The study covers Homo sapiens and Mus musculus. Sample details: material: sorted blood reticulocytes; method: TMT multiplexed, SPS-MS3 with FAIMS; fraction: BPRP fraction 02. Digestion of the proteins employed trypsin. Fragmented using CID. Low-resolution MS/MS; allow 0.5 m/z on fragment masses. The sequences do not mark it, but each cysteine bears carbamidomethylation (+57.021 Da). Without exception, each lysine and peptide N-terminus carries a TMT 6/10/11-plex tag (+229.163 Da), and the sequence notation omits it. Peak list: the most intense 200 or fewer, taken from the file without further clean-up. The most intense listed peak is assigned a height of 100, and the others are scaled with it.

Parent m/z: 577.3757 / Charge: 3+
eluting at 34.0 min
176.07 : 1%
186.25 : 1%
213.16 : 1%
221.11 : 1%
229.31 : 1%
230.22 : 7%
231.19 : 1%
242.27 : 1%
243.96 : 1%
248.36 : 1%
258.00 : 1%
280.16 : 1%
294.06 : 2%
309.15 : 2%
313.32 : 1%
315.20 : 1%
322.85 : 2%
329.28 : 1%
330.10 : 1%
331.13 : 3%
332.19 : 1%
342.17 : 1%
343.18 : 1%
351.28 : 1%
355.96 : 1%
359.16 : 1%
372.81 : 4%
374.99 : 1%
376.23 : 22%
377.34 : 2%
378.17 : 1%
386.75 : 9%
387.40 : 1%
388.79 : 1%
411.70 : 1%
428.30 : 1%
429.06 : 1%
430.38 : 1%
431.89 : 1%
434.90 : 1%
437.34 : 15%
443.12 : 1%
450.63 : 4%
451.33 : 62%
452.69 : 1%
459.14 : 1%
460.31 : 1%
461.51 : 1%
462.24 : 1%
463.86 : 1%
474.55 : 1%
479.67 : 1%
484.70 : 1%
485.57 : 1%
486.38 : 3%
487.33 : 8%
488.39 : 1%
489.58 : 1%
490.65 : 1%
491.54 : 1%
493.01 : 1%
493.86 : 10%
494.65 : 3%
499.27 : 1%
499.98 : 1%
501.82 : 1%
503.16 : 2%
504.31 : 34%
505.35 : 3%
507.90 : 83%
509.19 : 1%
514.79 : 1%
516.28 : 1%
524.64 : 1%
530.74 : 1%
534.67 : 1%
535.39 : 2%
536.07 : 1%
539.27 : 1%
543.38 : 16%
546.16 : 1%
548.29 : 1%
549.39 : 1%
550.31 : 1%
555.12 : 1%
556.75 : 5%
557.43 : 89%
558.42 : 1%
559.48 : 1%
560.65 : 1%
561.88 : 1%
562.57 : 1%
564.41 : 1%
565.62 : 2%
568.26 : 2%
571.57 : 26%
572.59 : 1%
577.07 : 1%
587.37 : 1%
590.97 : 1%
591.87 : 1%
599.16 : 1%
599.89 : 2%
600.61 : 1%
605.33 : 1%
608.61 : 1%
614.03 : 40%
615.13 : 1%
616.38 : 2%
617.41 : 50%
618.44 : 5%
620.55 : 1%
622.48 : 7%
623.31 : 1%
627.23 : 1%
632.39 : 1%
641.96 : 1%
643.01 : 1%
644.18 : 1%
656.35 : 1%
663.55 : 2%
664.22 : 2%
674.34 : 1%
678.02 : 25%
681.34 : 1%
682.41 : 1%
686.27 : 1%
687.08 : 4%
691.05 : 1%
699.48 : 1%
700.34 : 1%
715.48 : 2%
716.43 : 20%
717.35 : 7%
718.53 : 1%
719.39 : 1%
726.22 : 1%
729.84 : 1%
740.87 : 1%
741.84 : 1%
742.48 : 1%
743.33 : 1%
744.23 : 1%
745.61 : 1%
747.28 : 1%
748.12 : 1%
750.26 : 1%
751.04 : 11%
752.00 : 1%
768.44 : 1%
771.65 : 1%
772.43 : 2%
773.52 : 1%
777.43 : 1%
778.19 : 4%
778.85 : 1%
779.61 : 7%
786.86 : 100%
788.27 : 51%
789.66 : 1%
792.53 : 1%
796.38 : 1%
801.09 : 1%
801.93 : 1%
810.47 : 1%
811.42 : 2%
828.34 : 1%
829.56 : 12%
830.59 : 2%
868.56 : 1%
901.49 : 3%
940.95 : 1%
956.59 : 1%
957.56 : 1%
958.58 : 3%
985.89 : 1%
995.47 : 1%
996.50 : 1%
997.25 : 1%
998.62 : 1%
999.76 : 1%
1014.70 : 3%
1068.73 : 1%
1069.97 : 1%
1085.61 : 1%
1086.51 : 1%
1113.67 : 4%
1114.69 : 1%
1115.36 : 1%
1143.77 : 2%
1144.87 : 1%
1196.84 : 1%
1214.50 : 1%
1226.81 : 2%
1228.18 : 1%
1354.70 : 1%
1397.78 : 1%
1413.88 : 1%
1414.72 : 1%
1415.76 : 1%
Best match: KGQELVLQK
Certainty: secure, 99%
Mods: only the fixed ones
Formula: C70[13C]12H143N16[15N]3O20
Bonds covered: 7 of 8
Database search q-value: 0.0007
Source protein: Centrosome-associated protein CEP250 (Cep250, Q60952)
Species: Mus musculus
Neutral mass: 1729.105 Da
Stretches of unproven order: K1-G2
Assignments: [(376.23, "y1"), (504.31, "y2"), (617.41, "y3"), (309.15, "y3²⁺"), (716.43, "y4"), (829.56, "y5"), (958.58, "y6"), (322.85, "b2²⁺"), (772.43, "b3"), (386.75, "b3²⁺"), (901.49, "b4"), (451.33, "b4²⁺"), (1014.70, "b5"), (507.90, "b5²⁺"), (1113.67, "b6"), (557.43, "b6²⁺"), (1226.81, "b7"), (614.03, "b7²⁺"), (678.02, "b8²⁺"), (486.38, "y2-H2O"), (487.33, "y2-NH3"), (616.38, "a2"), (571.57, "p-H2O³⁺"), (377.34, "y1 M+1"), (488.39, "y2-NH3 M+1"), (505.35, "y2 M+1"), (618.44, "y3 M+1"), (717.35, "y4 M+1"), (773.52, "b3 M+1"), (830.59, "y5 M+1"), (1114.69, "b6 M+1")]